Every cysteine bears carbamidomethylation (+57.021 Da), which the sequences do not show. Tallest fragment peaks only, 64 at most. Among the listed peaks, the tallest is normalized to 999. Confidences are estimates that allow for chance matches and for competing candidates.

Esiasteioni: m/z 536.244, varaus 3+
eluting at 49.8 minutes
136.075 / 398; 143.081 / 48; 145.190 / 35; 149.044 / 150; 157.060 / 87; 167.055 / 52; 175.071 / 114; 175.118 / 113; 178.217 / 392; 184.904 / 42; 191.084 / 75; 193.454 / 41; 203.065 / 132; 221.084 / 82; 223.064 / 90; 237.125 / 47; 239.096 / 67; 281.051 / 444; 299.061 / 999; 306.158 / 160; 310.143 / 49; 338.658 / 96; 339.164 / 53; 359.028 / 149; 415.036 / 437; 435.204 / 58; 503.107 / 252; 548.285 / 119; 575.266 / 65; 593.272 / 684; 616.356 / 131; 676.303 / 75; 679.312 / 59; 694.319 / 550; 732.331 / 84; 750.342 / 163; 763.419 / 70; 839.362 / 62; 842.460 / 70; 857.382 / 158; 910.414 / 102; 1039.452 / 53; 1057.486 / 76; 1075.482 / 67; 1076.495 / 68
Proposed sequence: SDSK(gg)FAYTGTEMR (confidence 0.99)
Calculated mass: 1605.7093 Da
Explained intensity: 47%
Bond coverage: 9 of 12
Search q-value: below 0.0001
Protein: Lys-63-specific deubiquitinase BRCC36 (BRCC3, P46736)
Residues: 48-60
Order not fixed by the main ion series: S1-D2, S3-K4, G9-T10
Identified fragments: Y immonium (136.075), a(2) (175.071), y(1) (175.118), b(2) (203.065), y(2) (306.158), y(6)-H2O^2+ (338.658), y(3) (435.204), internal SK(gg)FA (548.285), y(5)-H2O (575.266), y(5) (593.272), y(6)-H2O (676.303), b(5) (679.312), y(6) (694.319), b(6)-H2O (732.331), b(6) (750.342), y(7)-H2O (839.362), y(7) (857.382), y(8)-H2O (910.414), y(9)-H2O (1057.486), y(9) (1075.482), y(9) isotope (1076.495)

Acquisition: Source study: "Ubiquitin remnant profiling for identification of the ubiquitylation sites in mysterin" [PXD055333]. Organism: Homo sapiens. The sample: strain: HEK293T; material: cells; genotype: mysterin RZ finger mutant (H4509A) overexpression; extract: K-ε-GG ubiquitin remnant peptide enrichment. Proteolysis was carried out with trypsin. Instrument: Orbitrap Fusion Lumos, HCD.